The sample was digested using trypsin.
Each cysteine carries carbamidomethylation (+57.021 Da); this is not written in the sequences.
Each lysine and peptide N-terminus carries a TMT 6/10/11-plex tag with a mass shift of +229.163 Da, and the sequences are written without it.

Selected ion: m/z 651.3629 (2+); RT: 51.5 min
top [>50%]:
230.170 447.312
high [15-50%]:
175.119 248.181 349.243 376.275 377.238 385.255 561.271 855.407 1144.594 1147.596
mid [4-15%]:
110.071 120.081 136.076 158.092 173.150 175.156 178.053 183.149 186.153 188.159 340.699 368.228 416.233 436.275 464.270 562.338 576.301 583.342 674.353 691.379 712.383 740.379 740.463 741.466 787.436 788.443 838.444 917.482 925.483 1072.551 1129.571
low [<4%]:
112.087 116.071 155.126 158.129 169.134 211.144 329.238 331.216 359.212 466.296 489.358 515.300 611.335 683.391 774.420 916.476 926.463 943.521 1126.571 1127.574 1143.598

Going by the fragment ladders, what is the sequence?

The precursor has m/z 651.3629 and charge 2+, which gives a neutral mass of 1300.711 Da.

With water plus a proton (19.018) as the starting point, the y ladder from the C-terminus reads:
y1 376.275: +357.257 = K(+229.16)
y2 447.312: +71.037 = A
y3 562.338: +115.026 = D
y4 691.379: +129.041 = E
y5 838.444: +147.065 = F
y6 925.483: +87.039 = S
Spacing between the final y ion and MH+: 376.24 = F with the terminal +229.16

Reading the b ions from the N-terminus, with a proton (1.007) as the start:
b1 377.238: +376.231 = F with the terminal +229.16
b2 464.270: +87.032 = S
b3 611.335: +147.065 = F
b4 740.379: +129.044 = E
b5 855.407: +115.028 = D
MH+ less water exceeds the last b ion by 428.30, corresponding to a gap consistent with A + K(+229.16)

The peptide comes out as FSFEDAK, calculated mass 1300.707 Da.

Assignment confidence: firm, 99%
Assigned peaks: imm F at 120.081, cleaved tag at 230.170, a1 at 349.243, y1 at 376.275, b1 at 377.238, a2 at 436.275, y2 at 447.312, b2 at 464.270, y3 at 562.338, a3 at 583.342, b3 at 611.335, y4-NH3 at 674.353, y4 at 691.379, a4 at 712.383, b4 at 740.379, y5 at 838.444, b5 at 855.407, y6 at 925.483